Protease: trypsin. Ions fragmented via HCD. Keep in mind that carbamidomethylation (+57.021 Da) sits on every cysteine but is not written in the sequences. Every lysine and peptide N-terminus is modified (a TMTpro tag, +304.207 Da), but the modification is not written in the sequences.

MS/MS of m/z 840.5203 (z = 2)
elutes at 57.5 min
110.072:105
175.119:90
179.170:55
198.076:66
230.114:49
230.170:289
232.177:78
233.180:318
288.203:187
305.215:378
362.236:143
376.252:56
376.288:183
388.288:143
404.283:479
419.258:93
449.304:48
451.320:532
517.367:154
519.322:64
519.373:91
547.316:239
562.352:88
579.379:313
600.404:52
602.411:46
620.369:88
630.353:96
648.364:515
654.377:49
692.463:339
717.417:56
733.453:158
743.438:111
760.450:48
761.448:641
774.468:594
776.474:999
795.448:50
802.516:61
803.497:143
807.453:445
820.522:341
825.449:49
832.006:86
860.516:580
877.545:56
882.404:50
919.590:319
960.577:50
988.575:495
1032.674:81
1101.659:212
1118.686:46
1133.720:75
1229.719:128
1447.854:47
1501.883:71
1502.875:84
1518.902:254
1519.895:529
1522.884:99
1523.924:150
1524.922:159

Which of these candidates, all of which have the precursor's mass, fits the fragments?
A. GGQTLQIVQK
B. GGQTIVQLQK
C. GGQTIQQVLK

Pick B, GGQTIVQLQK. How many b and y ions match? 12 for A, 16 for B and 10 for C.

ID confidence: firm, 99%
Labelled peaks:
230.11: QT internal
305.22: whole tag
362.24: b1
419.26: b2
451.32: y1
519.32: a3
547.32: b3
562.35: y2-NH3
579.38: y2
620.37: a4
630.35: b4-H2O
648.36: b4
692.46: y3
733.45: a5
743.44: b5-H2O
761.45: b5
802.52: y4-H2O
803.50: y4-NH3
820.52: y4
832.01: p-NH3(2+)
860.52: b6
919.59: y5
960.58: a7
988.58: b7
1032.67: y6
1101.66: b8
1133.72: y7
1229.72: b9